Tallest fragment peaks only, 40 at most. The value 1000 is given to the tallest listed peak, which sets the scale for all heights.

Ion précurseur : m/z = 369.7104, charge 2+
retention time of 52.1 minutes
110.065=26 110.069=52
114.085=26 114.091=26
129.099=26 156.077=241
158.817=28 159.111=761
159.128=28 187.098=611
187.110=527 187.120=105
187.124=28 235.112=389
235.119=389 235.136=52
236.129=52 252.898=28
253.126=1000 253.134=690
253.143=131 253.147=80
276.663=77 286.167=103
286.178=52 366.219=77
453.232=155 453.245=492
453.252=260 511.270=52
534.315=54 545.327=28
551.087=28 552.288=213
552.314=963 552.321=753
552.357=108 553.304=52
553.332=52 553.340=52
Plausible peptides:
#1 SVVSIPH	high
Chemical formula: C33H55N9O10
Calculated mass: 737.4072 Da
Mass error: -1.3 ppm
Bond coverage: 5 of 6
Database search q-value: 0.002
Cleavage: one end was not made by the enzyme
Stretches of unproven order: S1-V2
What each peak is: 156.077 = y1, 253.126 = y2, 366.219 = y3, 453.245 = y4, 552.314 = y5, 276.663 = y5 2+, 187.110 = b2, 286.178 = b3, 235.119 = y2-H2O, 534.315 = y5-H2O, 159.111 = a2, 110.069 = Imm-H

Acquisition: The sample analysed here came from Chlamydomonas reinhardtii. The protease here was trypsin. Spectra from TripleTOF 5600.